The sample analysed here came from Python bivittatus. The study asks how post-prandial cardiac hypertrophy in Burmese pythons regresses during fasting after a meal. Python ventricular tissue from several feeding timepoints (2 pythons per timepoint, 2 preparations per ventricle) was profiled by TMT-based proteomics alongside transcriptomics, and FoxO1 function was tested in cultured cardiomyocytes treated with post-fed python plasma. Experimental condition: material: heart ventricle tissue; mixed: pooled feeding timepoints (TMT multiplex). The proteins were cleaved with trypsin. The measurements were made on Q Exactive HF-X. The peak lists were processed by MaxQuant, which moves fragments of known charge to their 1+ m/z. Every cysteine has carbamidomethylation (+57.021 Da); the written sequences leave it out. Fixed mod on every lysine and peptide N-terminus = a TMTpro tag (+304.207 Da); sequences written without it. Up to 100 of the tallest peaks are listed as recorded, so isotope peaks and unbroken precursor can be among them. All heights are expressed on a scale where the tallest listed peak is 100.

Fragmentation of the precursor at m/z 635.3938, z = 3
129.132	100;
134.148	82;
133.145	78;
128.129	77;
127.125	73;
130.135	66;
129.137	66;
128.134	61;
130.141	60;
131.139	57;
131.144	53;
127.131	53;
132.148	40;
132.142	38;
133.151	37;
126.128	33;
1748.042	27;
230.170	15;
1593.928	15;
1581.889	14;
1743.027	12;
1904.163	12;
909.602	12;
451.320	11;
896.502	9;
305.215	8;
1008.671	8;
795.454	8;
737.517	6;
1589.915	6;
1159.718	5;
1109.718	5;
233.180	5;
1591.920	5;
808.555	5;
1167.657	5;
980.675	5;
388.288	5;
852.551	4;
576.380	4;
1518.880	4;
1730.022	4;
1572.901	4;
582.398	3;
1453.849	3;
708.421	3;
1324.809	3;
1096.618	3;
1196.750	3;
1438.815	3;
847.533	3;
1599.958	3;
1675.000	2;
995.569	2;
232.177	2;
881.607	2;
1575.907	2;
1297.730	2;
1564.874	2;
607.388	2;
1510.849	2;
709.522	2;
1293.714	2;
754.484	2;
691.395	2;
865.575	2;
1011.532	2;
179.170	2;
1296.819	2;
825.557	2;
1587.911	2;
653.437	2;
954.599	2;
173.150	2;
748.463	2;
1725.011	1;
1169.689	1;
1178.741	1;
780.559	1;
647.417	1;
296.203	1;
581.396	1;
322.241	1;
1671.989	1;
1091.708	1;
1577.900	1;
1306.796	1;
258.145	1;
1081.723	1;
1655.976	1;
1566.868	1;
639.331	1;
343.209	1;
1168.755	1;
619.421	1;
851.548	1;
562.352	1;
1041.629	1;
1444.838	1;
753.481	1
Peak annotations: 451.32: y(1), 708.42: y(3), 795.45: y(4), 896.50: y(5), 995.57: y(6), 1096.62: y(7), 1167.66: y(8), 737.52: b(1), 808.56: b(2), 909.60: b(3), 1008.67: b(4), 1109.72: b(5), 1196.75: b(6), 1324.81: b(7), 1453.85: b(8), 562.35: y(2)-H2O, 691.40: y(3)-NH3, 1091.71: b(5)-H2O, 1178.74: b(6)-H2O, 1306.80: b(7)-H2O, 709.52: a(1), 780.56: a(2), 881.61: a(3), 980.68: a(4), 1081.72: a(5), 1168.76: a(6), 1296.82: a(7), 1904.16: p, 305.22: intact tag, 126.13: reporter ion, 127.13: reporter ion, 127.13: reporter ion, 128.13: reporter ion, 128.13: reporter ion, 129.13: reporter ion, 129.14: reporter ion, 130.14: reporter ion, 130.14: reporter ion, 131.14: reporter ion, 131.14: reporter ion, 132.14: reporter ion, 132.15: reporter ion, 133.15: reporter ion, 133.15: reporter ion, 134.15: reporter ion
Possible identities:
1. KATVTSQEK [99%]
Molecular formula: C65[13C]21H149N15[15N]6O25; Mass error: +1.9 ppm; Matched intensity: 85%; Backbone bonds with an ion: 8 of 8; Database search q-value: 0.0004; Protein's organism: Python bivittatus; Precursor neutral mass: 1903.160 Da; Residues whose order the peaks leave open: none